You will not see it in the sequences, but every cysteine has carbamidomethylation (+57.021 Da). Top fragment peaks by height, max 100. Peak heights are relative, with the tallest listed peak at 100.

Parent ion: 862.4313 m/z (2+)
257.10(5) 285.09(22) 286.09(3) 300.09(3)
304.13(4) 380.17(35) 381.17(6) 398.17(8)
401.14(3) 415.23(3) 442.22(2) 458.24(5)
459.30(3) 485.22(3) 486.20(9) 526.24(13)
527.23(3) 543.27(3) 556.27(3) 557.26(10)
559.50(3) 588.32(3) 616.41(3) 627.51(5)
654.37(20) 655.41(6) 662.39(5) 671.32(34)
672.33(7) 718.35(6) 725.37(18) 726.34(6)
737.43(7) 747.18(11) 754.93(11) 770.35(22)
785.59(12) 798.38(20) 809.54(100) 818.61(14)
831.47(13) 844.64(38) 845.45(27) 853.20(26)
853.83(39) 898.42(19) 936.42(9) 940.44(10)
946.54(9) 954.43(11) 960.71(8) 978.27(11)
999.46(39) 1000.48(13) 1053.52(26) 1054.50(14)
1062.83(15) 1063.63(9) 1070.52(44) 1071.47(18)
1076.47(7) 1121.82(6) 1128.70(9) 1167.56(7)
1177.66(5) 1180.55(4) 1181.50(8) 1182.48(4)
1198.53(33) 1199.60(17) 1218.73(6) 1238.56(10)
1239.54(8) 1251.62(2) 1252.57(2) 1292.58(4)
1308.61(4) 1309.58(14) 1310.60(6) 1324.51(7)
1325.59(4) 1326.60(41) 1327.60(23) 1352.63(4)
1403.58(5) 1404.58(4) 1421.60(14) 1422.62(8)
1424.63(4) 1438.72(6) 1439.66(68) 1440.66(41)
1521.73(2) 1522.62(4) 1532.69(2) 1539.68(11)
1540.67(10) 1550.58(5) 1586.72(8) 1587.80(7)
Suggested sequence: HFLQQATQVNAWDR[Label:13C(6)15N(4)] 99%
PTMs: a heavy SILAC label on R14
Calculated monoisotopic mass: 1722.8466 Da
Matched intensity: 64%
Protein: Nuclear pore glycoprotein p62 (NUP62, P37198)
Residues: 350-363
Species: Homo sapiens
Stretches of unproven order: none
Fragment ions:
a2 257.10
b2 285.09
y2 300.09
b3-H2O 380.17
b3 398.17
y3 486.20
b4 526.24
b4 M+1 527.23
y4 557.26
b5 654.37
b5 M+1 655.41
y5 671.32
y5 M+1 672.33
b6 725.37
b6 M+1 726.34
y6 770.35
a7 798.38
precursor-H2O^2 853.83
y7 898.42
b8-H2O 936.42
b8 954.43
y8 999.46
y8 M+1 1000.48
b9 1053.52
b9 M+1 1054.50
y9 1070.52
y9 M+1 1071.47
b10 1167.56
y10-H2O 1180.55
y10-NH3 1181.50
y10-NH3 M+1 1182.48
y10 1198.53
y10 M+1 1199.60
b11 1238.56
b11 M+1 1239.54
y11-H2O 1308.61
y11-NH3 1309.58
y11-NH3 M+1 1310.60
y11 1326.60
y11 M+1 1327.60
y12-H2O 1421.60
y12-H2O M+1 1422.62
b12 1424.63
y12 1439.66
y12 M+1 1440.66
b13-H2O 1521.73
b13-NH3 1522.62
b13 1539.68
b13 M+1 1540.67
y13 1586.72
y13 M+1 1587.80

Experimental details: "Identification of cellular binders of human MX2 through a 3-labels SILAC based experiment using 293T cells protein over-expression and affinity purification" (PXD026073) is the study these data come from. Origin (species): Homo sapiens. Proteins were digested with trypsin. Instrument = LTQ Orbitrap Velos. Fragments were measured at unit resolution, so match them within 0.5 m/z.